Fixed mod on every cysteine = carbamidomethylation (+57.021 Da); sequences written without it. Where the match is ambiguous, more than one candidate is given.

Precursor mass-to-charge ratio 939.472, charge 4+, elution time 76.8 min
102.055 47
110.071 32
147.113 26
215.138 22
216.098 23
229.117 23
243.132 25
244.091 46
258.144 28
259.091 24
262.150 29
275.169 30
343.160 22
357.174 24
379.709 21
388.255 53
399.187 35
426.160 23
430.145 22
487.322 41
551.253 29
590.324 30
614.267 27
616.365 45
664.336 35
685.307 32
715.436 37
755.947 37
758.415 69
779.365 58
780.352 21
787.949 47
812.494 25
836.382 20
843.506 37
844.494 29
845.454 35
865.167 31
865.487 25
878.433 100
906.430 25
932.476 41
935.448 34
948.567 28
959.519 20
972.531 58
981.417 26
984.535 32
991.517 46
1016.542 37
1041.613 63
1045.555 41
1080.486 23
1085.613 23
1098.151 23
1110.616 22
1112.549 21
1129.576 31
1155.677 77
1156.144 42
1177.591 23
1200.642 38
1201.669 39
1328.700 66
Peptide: EANELQQWITEKEAALTNEEVGADLEQVEVLQK
Assignment confidence: 0.90
Mods: none
Elemental formula: C162H260N42O60
Calculated monoisotopic mass: 3753.8585 Da
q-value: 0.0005
Explained peaks: a1 at 102.055 | y1 at 147.113 | internal GAD at 244.091 | y2-17 at 258.144 | y2 at 275.169 | internal VGAD at 343.160 | internal NEL at 357.174 | y3 at 388.255 | b4-18 at 426.160 | y4 at 487.322 | y5 at 616.365 | b6 at 685.307 | y6 at 715.436 | y8 at 972.531 | y9 at 1085.613 | b9 at 1112.549 | y10 at 1200.642 | y12 at 1328.700

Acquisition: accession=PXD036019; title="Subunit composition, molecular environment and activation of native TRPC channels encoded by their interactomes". Organisms in this study: Mus musculus and Rattus norvegicus. Sample details: material: brain plasma membrane-enriched fraction; genotype: TRPC1 knockout; treatment: affinity purification with anti-TRPC1 antibodies (1A+1B); extract: solubilised in ComplexioLyte CL-91. The proteins were cleaved with trypsin.